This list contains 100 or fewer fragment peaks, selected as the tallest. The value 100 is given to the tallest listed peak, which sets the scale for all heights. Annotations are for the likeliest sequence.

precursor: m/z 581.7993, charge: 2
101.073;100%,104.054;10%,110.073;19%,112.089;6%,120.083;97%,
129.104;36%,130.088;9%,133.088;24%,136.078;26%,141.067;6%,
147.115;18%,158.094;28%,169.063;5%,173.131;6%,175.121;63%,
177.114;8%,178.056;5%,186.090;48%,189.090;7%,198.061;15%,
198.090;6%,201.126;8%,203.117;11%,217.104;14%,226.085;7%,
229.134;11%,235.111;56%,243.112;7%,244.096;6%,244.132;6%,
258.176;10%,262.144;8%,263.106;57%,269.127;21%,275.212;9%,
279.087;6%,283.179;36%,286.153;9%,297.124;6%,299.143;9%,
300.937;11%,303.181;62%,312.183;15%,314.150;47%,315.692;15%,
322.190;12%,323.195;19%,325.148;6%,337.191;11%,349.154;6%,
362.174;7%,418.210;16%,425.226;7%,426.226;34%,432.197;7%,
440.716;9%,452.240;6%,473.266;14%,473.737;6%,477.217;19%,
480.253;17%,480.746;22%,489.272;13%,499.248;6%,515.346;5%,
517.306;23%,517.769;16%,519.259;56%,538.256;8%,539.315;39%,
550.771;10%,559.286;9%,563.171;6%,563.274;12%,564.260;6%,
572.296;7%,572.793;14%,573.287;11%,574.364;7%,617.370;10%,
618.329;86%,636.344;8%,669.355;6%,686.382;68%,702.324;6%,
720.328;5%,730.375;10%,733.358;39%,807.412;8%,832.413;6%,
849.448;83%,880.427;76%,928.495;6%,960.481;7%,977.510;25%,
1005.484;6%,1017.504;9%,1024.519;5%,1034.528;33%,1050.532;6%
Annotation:
mz,ion
175.121,y1 +R
312.183,y2 +H
426.226,y3 +N
539.315,y4 +I
686.382,y5 +F
849.448,y6 +Y
425.226,y6++
977.510,y7 +Q
1034.528,y8 +G
517.769,y8++
186.090,b2 +[+57.0215]-AG
314.150,b3 +Q
477.217,b4 +Y
669.355,y5-NH3
832.413,y6-NH3
960.481,y7-NH3
480.746,y7-NH3++
1017.504,y8-NH3
297.124,b3-NH3
101.073,a1
158.094,a2
286.153,a3
572.793,parent-H2O++
573.287,parent-NH3++
349.154,int(GQY)
110.073,H immonium
112.089,R-NH3 immonium
120.083,F immonium
136.078,Y immonium
Peptide call: [+57.0215]-AGQYFINHR (confidence 90%)
PTMs: carbamidomethylation on the N-terminus; Formula: C52H75N17O14; Error: +13.8 ppm; Bonds covered: 8 of 8; Order taken from the database: none

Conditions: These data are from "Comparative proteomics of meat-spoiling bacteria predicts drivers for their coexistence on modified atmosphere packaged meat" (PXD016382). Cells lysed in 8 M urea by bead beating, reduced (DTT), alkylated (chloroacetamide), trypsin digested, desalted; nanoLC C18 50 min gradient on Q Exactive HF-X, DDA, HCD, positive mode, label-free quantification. Conditions of this sample: material: bacterial cells; medium: meat simulation medium; time: exponential growth phase. Digestion enzyme: trypsin. These are HCD spectra acquired on Q Exactive HF-X.